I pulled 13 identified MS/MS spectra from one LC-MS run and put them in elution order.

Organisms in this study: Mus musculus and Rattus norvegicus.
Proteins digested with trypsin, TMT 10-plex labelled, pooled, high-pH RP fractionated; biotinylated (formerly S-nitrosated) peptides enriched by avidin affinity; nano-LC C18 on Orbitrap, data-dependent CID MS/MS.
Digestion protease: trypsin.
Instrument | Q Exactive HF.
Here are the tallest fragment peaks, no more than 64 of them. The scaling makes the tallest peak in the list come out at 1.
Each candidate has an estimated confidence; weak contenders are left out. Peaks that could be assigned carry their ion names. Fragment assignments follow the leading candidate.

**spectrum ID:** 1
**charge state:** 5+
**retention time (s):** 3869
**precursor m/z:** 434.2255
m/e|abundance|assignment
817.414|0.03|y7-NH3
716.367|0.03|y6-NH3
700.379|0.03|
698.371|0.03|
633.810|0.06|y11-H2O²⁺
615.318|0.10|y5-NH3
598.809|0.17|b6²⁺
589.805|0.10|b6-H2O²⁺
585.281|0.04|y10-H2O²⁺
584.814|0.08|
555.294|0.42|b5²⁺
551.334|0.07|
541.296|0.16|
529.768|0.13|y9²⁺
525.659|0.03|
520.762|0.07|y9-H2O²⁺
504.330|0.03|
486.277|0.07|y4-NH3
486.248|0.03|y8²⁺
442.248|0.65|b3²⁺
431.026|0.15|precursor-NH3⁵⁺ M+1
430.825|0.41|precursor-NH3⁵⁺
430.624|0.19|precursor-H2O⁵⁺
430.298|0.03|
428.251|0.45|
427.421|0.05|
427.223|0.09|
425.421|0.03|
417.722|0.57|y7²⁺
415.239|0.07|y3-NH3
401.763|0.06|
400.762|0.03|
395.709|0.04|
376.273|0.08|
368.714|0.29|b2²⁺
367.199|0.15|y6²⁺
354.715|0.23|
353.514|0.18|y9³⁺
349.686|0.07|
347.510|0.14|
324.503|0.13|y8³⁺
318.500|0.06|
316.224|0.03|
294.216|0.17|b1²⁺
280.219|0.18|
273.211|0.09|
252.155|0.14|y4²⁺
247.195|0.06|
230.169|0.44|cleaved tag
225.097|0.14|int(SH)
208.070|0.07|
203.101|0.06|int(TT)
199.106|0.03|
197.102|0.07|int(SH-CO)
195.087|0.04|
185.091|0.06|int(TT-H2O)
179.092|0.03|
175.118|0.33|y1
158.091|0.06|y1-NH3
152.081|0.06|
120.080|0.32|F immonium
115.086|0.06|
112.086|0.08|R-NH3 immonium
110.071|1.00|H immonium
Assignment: [+229.1629]-K[+229.1629]C[+45.9877]FPESHTTEATRR
Reliability: very high, 99%
Intensity explained: 74%
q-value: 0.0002

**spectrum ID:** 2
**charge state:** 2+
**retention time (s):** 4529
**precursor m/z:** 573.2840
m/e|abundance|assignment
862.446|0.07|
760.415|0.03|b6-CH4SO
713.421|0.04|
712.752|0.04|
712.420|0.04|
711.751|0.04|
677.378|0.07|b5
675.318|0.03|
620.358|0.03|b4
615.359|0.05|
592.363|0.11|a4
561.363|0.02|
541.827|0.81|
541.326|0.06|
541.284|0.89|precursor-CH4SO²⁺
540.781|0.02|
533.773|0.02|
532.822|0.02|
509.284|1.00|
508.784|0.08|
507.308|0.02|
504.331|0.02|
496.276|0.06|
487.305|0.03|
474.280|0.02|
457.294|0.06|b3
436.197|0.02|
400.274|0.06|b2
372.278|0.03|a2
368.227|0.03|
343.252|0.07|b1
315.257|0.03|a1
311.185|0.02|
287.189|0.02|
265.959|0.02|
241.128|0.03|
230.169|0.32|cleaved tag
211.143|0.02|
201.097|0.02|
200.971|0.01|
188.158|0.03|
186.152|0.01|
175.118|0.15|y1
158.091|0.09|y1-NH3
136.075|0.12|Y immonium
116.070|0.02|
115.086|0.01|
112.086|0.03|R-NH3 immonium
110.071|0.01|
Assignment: [+229.1629]-LGGYGM[+15.9949]M[+15.9949]R
Reliability: high, 90%
Intensity explained: 43%
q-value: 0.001

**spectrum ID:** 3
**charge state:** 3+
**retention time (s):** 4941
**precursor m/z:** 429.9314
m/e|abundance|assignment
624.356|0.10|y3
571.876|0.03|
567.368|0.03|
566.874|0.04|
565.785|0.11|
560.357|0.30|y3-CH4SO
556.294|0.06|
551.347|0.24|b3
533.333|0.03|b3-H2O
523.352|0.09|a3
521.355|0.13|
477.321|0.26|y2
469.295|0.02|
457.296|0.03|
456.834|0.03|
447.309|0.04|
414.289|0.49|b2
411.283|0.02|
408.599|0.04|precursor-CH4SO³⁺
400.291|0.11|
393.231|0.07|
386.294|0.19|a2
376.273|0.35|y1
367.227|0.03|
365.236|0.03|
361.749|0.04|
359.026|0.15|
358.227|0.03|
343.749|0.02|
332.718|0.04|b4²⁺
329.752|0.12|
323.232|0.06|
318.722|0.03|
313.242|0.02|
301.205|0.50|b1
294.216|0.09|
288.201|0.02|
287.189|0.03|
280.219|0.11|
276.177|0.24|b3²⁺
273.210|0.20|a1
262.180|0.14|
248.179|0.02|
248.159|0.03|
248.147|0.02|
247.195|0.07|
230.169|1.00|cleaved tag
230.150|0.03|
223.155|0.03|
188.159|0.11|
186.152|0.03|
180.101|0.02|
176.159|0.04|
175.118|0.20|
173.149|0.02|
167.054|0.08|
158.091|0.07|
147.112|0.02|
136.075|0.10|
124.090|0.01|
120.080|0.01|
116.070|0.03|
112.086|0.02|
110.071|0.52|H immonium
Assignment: [+229.1629]-ALHLM[+15.9949]TK[+229.1629]
Reliability: very high, 99%
Intensity explained: 64%
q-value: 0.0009

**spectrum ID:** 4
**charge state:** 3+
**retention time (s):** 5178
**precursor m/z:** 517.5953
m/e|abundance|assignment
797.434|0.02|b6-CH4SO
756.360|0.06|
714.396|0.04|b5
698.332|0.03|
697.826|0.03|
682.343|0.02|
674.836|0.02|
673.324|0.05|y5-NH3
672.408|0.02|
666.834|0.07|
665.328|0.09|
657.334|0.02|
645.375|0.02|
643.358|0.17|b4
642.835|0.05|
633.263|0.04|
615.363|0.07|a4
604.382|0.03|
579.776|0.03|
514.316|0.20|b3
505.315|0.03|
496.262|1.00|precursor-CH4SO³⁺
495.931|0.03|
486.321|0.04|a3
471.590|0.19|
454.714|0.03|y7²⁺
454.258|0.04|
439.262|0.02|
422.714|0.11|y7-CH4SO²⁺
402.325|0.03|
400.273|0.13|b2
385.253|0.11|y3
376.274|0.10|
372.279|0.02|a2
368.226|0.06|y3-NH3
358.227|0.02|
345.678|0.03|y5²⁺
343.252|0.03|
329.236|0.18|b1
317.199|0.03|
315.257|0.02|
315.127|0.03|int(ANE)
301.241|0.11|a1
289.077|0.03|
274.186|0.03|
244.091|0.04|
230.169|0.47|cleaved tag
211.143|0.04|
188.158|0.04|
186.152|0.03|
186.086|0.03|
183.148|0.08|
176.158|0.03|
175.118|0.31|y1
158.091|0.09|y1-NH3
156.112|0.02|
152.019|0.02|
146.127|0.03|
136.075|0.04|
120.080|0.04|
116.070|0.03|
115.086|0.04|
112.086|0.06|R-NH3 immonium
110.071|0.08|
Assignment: [+229.1629]-VANEAM[+15.9949]C[+45.9877]RPIR
Reliability: very high, 99%
Intensity explained: 66%
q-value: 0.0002

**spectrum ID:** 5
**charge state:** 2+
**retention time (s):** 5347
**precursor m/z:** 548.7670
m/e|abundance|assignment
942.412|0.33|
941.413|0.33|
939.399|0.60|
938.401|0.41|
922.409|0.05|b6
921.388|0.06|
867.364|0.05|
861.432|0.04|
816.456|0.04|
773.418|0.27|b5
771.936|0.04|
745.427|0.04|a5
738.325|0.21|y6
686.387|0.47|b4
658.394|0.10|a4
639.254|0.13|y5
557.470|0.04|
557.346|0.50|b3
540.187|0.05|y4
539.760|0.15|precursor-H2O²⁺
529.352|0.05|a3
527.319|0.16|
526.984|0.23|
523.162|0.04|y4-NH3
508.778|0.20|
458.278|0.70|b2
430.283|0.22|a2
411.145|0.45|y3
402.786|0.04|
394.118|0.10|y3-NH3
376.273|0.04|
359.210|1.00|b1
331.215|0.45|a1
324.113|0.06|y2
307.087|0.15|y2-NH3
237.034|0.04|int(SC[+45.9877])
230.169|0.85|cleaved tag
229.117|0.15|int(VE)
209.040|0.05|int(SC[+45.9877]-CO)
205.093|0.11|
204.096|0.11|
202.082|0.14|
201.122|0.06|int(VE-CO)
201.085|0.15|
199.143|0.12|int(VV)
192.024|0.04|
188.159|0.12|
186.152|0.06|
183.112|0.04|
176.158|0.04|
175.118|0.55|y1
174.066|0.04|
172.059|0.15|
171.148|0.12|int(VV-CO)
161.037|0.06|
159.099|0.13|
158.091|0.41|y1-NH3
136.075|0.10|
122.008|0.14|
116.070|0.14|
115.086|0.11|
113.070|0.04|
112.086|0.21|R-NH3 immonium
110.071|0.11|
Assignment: [+229.1629]-EVVESC[+45.9877]R
Reliability: very high, 99%
Intensity explained: 64%
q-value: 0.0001

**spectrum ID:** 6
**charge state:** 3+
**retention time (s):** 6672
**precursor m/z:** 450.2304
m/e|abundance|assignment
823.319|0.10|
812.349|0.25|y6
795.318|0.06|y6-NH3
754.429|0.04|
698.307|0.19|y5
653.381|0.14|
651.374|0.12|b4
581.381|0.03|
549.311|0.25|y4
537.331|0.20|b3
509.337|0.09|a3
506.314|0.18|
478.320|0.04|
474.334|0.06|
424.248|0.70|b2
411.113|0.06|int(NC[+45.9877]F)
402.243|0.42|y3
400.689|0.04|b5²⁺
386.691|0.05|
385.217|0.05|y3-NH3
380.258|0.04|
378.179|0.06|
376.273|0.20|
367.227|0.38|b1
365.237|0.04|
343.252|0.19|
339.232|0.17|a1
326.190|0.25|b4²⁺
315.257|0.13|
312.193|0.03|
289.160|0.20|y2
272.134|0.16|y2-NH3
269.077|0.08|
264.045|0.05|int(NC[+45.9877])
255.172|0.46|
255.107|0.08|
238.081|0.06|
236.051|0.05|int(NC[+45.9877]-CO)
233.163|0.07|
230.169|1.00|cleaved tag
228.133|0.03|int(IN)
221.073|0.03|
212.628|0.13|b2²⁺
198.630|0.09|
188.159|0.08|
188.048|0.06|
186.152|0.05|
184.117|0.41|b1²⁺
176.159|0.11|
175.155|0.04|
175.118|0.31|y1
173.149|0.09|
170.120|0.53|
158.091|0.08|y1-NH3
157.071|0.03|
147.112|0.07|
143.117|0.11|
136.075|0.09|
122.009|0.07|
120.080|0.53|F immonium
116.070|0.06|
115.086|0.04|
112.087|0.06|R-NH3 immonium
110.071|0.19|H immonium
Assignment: [+229.1629]-HGINC[+45.9877]FINR
Reliability: very high, 99%
Intensity explained: 64%
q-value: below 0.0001

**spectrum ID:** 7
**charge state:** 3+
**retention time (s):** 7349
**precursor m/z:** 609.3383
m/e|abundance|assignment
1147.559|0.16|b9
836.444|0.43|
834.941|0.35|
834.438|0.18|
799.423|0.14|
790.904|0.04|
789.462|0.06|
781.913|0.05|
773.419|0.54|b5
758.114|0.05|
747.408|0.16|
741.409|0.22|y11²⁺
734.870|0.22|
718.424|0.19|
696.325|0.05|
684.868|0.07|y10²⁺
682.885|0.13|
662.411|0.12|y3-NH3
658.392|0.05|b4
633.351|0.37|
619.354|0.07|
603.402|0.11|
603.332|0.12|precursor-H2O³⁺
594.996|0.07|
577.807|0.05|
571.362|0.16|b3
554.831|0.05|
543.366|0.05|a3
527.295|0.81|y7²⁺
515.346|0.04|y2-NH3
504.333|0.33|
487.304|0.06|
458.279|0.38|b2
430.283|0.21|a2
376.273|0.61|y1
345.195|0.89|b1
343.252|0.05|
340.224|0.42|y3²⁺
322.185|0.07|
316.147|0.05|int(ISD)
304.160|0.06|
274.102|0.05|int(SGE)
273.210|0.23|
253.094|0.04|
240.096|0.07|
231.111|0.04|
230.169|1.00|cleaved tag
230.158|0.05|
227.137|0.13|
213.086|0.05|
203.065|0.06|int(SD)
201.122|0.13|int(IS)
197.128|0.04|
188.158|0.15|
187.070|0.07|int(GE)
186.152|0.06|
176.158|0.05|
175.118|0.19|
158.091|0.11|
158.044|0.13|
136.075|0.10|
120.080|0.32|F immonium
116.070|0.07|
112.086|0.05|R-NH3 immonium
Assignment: [+229.1629]-DIISDTSGEFRK[+229.1629]
Reliability: very high, 99%
Intensity explained: 58%
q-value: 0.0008

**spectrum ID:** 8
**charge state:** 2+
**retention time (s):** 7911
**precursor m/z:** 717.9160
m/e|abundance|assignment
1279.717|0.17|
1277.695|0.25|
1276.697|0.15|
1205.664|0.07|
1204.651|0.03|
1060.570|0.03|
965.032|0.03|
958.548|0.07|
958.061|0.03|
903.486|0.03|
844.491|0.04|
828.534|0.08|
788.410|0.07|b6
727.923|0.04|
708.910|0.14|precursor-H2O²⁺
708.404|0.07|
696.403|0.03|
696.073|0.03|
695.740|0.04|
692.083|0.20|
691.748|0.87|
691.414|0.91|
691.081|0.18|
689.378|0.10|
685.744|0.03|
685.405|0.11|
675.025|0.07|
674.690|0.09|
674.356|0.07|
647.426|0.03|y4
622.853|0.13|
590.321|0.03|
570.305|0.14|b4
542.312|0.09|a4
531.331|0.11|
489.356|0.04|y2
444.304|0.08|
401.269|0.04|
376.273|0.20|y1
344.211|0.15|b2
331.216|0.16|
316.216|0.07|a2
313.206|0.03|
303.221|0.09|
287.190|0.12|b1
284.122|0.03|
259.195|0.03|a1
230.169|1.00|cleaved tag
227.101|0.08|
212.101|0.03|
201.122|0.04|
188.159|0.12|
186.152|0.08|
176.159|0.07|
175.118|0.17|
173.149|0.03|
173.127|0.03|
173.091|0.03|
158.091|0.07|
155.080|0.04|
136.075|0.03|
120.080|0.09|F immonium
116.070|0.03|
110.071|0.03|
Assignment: [+229.1629]-GGPEFASALK[+229.1629]
Reliability: high, 90%
Intensity explained: 29%
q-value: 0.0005

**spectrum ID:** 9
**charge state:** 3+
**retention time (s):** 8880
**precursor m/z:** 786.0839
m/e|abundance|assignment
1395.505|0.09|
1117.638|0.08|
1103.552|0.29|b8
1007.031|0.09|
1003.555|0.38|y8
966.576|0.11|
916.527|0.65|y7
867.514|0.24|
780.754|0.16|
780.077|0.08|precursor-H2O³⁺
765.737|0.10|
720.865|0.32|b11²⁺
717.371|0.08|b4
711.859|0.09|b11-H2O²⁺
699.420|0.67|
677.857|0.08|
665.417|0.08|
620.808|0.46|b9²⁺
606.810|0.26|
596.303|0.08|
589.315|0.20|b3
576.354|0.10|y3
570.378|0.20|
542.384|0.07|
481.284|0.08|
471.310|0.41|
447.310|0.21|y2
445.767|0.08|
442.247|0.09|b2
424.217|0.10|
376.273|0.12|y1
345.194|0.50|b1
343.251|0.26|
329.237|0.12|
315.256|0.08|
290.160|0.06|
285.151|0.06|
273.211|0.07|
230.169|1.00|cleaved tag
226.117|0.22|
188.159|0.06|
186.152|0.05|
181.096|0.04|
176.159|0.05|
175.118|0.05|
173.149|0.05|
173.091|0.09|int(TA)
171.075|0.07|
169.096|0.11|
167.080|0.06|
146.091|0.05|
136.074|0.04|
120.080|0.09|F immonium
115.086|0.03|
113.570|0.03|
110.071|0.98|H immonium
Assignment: [+229.1629]-DPFQESGLHLSPTAAEAK[+229.1629]
Reliability: very high, 99%
Intensity explained: 56%
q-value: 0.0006

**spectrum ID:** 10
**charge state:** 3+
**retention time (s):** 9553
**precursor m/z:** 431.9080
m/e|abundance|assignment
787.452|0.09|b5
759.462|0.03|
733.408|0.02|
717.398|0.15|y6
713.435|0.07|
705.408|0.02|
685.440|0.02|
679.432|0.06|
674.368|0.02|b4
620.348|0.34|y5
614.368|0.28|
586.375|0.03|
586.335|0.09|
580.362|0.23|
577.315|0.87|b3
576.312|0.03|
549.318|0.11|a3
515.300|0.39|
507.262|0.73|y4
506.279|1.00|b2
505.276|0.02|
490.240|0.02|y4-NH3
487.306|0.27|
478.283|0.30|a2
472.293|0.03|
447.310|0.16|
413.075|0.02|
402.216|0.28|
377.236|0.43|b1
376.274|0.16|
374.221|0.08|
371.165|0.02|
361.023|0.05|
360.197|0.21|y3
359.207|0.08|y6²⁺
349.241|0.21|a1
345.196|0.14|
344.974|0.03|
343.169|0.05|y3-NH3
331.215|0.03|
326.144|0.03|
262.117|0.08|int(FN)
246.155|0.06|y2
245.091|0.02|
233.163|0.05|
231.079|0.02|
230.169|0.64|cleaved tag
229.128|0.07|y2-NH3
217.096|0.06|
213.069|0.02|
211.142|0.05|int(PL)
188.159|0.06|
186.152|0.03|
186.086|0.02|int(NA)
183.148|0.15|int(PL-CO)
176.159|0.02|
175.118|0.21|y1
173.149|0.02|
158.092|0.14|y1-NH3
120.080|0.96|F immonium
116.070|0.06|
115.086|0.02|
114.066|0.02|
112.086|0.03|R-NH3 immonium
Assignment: [+229.1629]-FEAPLFNAR
Reliability: very high, 99%
Intensity explained: 70%
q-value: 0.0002
Likely co-fragmented peptide: [+229.1629]-DGLVVFGK[+229.1629], charge 3, m/z 431.60; its peaks: y1 at 376.274 | b2 at 402.216 | b3 at 515.300 | y3 at 580.362 | b4 at 614.368 | y4 at 679.432 | b5 at 713.435

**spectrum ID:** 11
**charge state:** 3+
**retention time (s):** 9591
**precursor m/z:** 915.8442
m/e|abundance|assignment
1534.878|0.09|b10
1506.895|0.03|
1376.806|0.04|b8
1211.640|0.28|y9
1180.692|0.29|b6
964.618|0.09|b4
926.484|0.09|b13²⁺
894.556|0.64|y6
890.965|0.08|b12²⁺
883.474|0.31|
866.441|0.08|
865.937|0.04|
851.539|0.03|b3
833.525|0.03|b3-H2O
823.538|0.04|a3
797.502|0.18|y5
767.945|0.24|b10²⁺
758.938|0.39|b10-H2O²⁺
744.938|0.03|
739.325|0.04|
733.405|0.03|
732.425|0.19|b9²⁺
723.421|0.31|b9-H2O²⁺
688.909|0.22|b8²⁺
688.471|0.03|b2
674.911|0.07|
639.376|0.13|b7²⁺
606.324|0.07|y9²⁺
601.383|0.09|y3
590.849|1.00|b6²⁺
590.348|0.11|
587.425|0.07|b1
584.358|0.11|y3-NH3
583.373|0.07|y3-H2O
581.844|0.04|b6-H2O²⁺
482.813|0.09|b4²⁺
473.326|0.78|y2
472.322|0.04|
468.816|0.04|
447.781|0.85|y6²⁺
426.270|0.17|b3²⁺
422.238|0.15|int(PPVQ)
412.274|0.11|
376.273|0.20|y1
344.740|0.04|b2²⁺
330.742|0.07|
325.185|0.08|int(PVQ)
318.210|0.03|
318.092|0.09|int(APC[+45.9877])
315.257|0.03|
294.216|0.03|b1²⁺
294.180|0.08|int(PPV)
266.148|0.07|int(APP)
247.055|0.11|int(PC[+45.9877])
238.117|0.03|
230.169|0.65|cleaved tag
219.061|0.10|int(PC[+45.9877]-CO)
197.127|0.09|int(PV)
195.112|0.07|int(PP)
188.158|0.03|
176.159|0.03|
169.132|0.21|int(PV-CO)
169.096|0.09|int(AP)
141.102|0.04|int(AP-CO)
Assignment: [+229.1629]-K[+229.1629]TYITDPVSAPC[+45.9877]APPVQPK[+229.1629]
Reliability: very high, 99%
Intensity explained: 88%
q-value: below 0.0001

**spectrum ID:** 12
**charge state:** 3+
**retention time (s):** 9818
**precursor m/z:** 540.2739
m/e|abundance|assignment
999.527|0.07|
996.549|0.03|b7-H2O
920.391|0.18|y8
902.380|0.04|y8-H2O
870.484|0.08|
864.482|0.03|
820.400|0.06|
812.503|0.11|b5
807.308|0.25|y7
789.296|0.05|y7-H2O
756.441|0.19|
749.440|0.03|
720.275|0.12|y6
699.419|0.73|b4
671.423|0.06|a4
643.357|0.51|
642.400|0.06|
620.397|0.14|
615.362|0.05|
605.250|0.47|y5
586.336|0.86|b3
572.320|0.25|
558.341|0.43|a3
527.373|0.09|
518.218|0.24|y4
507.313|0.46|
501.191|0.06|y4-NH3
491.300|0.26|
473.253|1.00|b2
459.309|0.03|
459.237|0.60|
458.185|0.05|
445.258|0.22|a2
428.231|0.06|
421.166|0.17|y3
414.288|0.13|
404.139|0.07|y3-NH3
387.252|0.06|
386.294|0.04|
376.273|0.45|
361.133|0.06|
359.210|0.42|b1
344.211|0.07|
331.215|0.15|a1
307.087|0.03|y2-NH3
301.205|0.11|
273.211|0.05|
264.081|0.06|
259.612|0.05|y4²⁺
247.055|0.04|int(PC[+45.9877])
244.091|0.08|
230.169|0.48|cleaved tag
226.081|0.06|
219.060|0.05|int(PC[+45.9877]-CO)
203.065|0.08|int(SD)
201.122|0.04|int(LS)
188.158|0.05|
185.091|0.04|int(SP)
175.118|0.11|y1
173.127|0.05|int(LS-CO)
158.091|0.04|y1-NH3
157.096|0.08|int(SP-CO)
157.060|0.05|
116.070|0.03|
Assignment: [+229.1629]-ENLLLSDSPPC[+45.9877]R
Reliability: very high, 99%
Intensity explained: 61%
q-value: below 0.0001

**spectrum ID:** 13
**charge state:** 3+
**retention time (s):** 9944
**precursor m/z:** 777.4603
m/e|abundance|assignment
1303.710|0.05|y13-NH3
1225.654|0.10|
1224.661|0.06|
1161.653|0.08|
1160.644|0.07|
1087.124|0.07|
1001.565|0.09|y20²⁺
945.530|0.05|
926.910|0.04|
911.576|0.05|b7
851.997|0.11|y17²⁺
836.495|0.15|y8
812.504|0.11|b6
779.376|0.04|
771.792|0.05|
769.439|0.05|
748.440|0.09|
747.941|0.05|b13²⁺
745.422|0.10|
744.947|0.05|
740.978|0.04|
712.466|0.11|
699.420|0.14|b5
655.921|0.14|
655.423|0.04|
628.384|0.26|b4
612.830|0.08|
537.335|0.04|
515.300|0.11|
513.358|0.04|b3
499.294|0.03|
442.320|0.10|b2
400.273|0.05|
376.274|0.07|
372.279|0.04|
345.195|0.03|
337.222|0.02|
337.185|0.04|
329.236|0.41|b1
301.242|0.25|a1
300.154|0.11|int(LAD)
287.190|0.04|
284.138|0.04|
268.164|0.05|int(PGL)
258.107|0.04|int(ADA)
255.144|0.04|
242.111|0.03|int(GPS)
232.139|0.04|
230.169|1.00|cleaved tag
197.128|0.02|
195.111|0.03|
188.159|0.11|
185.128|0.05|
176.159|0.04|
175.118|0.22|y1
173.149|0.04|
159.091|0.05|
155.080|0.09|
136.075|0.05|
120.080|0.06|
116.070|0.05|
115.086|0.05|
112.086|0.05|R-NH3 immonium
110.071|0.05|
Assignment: [+229.1629]-VLADALVVGPSSRPPPGLSLR
Reliability: high, 90%
Intensity explained: 56%
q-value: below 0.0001